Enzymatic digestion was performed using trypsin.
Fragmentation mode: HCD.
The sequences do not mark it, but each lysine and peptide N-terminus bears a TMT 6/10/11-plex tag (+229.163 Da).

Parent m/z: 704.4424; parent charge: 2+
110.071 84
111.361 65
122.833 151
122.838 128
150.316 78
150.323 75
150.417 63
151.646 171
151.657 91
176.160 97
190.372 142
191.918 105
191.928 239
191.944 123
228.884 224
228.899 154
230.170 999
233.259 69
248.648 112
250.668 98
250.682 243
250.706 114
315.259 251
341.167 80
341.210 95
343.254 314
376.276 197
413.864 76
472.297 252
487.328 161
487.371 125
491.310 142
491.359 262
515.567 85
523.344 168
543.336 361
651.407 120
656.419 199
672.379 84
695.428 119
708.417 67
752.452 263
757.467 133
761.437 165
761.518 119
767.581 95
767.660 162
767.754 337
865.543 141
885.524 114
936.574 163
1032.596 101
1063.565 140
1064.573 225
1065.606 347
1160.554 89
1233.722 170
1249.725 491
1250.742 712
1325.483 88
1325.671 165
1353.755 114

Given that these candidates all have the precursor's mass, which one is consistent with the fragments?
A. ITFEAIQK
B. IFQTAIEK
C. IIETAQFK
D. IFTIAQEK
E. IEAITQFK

E
Matches (b and y ions) = 4 for A, 4 for B, 8 for C, 4 for D and 14 for E.

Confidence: 90%
Assigned peaks: whole tag (230.17); a1 (315.26); b1 (343.25); y1 (376.28); b2 (472.30); y2 (523.34); b3 (543.34); y3 (651.41); b4 (656.42); prec-H2O++ (695.43); y4 (752.45); b5 (757.47); y5 (865.54); b6 (885.52); y6 (936.57); b7 (1032.60); y7 (1065.61)